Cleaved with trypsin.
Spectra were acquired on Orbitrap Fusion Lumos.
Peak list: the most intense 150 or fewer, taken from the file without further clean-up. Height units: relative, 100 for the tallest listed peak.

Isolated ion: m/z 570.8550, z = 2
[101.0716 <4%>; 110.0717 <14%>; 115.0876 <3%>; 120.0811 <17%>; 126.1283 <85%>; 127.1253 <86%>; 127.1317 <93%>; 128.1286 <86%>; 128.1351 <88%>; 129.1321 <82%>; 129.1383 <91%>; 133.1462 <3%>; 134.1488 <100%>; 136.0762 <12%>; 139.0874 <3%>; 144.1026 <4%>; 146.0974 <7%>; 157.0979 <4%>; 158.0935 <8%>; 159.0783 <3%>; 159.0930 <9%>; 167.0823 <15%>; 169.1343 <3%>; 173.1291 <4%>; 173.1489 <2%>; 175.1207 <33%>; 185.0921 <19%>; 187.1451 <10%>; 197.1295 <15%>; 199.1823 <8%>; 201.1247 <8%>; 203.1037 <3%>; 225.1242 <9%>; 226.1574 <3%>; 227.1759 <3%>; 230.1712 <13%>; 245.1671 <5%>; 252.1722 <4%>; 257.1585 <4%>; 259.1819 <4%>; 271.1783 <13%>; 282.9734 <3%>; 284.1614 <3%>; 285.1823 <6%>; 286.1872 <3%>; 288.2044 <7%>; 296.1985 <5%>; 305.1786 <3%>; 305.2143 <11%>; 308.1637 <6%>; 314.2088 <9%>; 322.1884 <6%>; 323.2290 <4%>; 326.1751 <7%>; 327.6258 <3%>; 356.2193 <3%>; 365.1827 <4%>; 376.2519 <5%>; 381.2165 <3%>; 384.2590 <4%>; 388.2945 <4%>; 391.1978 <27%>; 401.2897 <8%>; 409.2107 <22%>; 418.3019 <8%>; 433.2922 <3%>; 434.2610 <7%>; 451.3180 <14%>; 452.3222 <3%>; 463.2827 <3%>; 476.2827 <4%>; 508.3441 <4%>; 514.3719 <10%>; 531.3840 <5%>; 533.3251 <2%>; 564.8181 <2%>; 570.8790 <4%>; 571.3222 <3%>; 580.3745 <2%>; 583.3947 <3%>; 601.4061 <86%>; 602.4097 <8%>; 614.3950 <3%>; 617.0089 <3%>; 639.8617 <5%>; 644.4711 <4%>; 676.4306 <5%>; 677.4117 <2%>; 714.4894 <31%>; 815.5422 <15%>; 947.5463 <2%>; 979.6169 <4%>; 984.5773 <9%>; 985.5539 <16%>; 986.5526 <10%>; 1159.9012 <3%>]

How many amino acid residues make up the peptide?
Length: 10 residues.

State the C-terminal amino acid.
R = arginine.

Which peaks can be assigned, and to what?
175.1207  y_1 +R
288.2044  y_2 +I
401.2897  y_3 +I
514.3719  y_4 +L
601.4061  y_5 +S
714.4894  y_6 +I
815.5422  y_7 +T
225.1242  b_2 +[Gln->pyro-Glu]-QL
326.1751  b_3 +T
158.0935  y_1-NH3
271.1783  y_2-NH3
384.2590  y_3-NH3
583.3947  y_5-H2O
308.1637  b_3-H2O
409.2107  b_4-H2O
197.1295  a_2
296.1985  ISL-H2O internal
314.2088  ISL internal
101.0716  imm(Q)
602.4097  y_5 iso1

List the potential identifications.
[Gln->pyro-Glu]-QLTTISLIIR
Probability: 0.99

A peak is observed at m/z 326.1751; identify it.
The peak at m/z 326.1751 is the ion b_3, which here means the first 3 residues (QLT), charge 1+.

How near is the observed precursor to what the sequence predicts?
We calculate m/z 570.8530, so the error is +3.5 ppm.